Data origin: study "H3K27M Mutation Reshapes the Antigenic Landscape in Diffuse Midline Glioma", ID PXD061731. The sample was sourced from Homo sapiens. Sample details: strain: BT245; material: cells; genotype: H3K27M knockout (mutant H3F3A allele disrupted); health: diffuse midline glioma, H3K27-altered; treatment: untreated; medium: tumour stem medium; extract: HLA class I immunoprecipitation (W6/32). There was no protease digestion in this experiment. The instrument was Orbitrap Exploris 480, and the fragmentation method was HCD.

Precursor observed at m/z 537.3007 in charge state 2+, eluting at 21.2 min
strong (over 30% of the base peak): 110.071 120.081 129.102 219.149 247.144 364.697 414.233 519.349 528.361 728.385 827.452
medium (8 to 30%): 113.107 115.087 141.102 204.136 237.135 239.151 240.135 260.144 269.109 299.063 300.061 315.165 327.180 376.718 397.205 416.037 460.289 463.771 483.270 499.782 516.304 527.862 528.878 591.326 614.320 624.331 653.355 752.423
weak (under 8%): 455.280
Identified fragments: 204.136 y2, 460.289 y4, 591.326 y5, 728.385 y6, 364.697 y6++, 827.452 y7, 414.233 y7++, 463.771 y8++, 247.144 b2, 483.270 b4, 614.320 b5, 499.782 b8++, 315.165 y3-NH3, 219.149 a2, 455.280 a4, 237.135 int. VH, 260.144 int. MK, 269.109 int. HM, 110.071 imm(H), 120.081 imm(F)
Interpretation: FVVHMKQKG
ID confidence: high
Modified residues: none
Molecular formula: C49H80N14O11S
Monoisotopic mass: 1072.5852 Da
Matched intensity: 59%
Backbone bonds with an ion: 7 of 8
Taxon: Homo sapiens
Precursor neutral mass: 1072.587 Da
Residues the ladder does not order: K6-Q7